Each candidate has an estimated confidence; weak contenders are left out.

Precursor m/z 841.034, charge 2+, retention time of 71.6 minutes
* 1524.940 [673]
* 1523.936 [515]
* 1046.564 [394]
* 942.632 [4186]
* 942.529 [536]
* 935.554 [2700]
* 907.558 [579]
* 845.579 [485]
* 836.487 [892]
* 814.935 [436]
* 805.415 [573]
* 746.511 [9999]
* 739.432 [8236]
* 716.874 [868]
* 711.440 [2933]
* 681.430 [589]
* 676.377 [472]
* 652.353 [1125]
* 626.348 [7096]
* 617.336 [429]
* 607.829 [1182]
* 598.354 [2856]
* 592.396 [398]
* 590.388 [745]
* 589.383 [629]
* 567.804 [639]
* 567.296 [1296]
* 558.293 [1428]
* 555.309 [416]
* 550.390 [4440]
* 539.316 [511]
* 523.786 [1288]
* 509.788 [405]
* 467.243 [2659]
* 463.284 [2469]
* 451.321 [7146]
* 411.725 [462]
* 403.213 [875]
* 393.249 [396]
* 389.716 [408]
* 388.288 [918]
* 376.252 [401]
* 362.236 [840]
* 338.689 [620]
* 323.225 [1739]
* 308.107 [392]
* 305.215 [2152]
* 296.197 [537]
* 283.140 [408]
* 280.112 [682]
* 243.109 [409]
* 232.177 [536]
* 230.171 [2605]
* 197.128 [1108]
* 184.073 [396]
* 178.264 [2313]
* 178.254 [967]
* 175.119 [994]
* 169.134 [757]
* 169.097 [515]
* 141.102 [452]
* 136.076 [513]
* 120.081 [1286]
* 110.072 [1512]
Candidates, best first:
#1 [TMTpro]-GTYIPVPVVK[TMTpro] (high)
PTMs: a TMTpro tag on the N-terminus and a TMTpro tag on K10
Elemental formula: C68[13C]14H135N13[15N]4O19
Bond coverage: 8 of 9
Protein match: Coagulation factor XIII A chain (F13a1, Q8BH61)
Location: 115-124
Protein's organism: Mus musculus
Matched peaks: 451.321 [y1], 550.390 [y2], 746.511 [y4], 845.579 [y5], 942.632 [y6], 362.236 [b1], 463.284 [b2], 626.348 [b3], 739.432 [b4], 836.487 [b5], 935.554 [b6], 598.354 [a3], 711.440 [a4], 907.558 [a6], 169.134 [PV-CO internal], 197.128 [PV internal], 296.197 [VPV internal], 393.249 [PVPV internal], 136.076 [imm Y], 305.215 [intact tag]

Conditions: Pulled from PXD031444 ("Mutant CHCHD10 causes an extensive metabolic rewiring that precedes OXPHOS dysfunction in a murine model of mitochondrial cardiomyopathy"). The sample is from Mus musculus. Experimental condition: material: heart. Peptides were generated by digestion with trypsin. Which instrument and fragmentation? Orbitrap Fusion Lumos and HCD.